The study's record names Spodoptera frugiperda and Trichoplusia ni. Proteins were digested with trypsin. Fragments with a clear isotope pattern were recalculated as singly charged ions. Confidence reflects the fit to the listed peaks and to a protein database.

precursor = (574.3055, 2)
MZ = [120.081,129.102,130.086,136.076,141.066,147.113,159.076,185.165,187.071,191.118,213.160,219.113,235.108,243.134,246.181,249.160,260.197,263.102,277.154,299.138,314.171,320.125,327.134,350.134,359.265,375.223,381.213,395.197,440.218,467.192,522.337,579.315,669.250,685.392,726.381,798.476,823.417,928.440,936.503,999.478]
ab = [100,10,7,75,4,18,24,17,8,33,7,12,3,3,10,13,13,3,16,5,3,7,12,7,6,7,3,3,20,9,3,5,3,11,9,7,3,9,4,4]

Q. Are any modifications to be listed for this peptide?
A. Nope.

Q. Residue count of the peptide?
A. 9 residues.

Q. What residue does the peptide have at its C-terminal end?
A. Lysine, i.e. K.

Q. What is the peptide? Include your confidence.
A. DAYLYYIVK, probability 0.99

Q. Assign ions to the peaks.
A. 129.102 = y1-H2O; 130.086 = y1-NH3; 136.076 = immonium Y; 147.113 = y1; 159.076 = a2; 187.071 = b2; 246.181 = y2; 350.134 = b3; 359.265 = y3; 440.218 = int(YLY); 685.392 = y5; 798.476 = y6